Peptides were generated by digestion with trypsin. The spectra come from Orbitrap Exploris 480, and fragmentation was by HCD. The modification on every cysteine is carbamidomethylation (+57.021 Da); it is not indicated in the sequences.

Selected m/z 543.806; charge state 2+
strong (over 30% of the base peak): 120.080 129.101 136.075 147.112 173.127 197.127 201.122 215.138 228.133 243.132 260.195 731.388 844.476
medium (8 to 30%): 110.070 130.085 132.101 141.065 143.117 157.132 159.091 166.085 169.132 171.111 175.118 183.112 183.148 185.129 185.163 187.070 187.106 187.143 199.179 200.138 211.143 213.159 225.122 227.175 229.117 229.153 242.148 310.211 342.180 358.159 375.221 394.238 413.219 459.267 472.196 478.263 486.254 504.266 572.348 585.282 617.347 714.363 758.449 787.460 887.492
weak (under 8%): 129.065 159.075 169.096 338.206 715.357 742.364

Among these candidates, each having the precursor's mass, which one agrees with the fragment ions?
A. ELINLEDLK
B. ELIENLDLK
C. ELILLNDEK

Answer: A (ELINLEDLK).

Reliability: confident
Annotated peaks: y1 (147.112), y2 (260.195), y3 (375.221), y4 (504.266), y5 (617.347), y6 (731.388), y7 (844.476), b2 (243.132), y1-H2O (129.101), y1-NH3 (130.085), y4-H2O (486.254), y6-NH3 (714.363), b2-H2O (225.122), b3-H2O (338.206), a2 (215.138), LED internal (358.159)